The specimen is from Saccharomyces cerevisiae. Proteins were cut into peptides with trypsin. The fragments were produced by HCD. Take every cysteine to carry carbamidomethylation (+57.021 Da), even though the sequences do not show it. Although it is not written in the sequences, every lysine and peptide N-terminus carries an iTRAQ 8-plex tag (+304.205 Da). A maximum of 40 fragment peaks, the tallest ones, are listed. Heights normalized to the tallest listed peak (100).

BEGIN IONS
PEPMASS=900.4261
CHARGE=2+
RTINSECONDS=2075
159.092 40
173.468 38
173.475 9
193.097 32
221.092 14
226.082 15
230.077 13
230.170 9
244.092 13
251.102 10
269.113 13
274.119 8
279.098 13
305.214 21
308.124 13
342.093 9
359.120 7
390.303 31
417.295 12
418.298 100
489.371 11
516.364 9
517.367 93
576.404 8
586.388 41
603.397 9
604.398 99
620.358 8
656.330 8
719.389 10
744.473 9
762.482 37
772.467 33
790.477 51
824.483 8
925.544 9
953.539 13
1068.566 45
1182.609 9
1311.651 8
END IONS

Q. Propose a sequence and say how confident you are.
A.
* LVSWYDNEYGYS | confident

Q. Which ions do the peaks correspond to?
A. 159.092 -> imm W | 193.097 -> int(YG-CO) | 221.092 -> int(YG) | 226.082 -> int(NE-H2O) | 230.077 -> int(DN) | 244.092 -> int(NE) | 251.102 -> y2-H2O | 269.113 -> y2 | 274.119 -> int(SW) | 279.098 -> int(YD) | 305.214 -> cleaved tag | 308.124 -> y3-H2O | 359.120 -> int(DNE) | 390.303 -> a1 | 418.298 -> b1 | 489.371 -> a2 | 517.367 -> b2 | 576.404 -> a3 | 586.388 -> b3-H2O | 604.398 -> b3 | 762.482 -> a4 | 772.467 -> b4-H2O | 790.477 -> b4 | 925.544 -> a5 | 953.539 -> b5 | 1068.566 -> b6 | 1182.609 -> b7 | 1311.651 -> b8